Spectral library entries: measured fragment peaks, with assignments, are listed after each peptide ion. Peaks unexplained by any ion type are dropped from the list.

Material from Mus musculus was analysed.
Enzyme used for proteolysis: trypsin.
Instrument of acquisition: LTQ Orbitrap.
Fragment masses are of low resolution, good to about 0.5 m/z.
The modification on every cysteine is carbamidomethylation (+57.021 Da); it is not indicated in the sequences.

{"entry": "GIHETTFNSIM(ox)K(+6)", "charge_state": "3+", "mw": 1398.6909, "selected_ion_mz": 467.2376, "ions": [[381.3, 56, "y(6)++"], [384.8, 80, "b(7)-H2O++"], [393.5, 72, "b(7)++"], [413.3, 28, "y(3)"], [437.2, 21, "b(4)"], [448.4, 81, "y(11)+++"], [450.9, 49, "b(8)++"], [500.2, 49, "y(4)"], [596.3, 34, "y(5)-H2O"], [614.2, 100, "y(5)"], [639.1, 43, "b(6)"], [786.4, 18, "b(7)"]]}
Match confidence: 99%